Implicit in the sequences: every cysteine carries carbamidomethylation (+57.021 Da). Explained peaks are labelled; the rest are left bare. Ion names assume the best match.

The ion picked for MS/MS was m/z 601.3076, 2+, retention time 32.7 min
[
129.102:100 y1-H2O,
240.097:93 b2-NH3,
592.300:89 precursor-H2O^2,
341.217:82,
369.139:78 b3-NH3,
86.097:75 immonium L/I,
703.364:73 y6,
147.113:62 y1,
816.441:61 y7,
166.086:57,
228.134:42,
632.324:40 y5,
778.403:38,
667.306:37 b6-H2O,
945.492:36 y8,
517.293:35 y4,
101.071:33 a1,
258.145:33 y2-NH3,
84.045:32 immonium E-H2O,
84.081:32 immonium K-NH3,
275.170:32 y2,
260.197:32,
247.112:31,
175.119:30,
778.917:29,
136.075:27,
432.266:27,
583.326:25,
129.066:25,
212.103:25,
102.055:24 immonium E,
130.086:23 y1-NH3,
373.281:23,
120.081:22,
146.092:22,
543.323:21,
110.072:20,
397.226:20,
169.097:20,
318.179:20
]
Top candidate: QQELADIEQK (prob. 99%)
Elemental formula: C50H84N14O20
Cleavages seen: 7 of 9
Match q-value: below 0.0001
Protein: Presequence protease, mitochondrial (100120144, A0A7M7G4T9)
Organism: Nasonia vitripennis
Residues the ladder does not order: I7-E8

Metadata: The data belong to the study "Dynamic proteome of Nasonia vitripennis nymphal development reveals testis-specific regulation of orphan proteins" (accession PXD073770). organism=Nasonia vitripennis. Proteolysis: trypsin. The spectra were recorded on Q Exactive HF.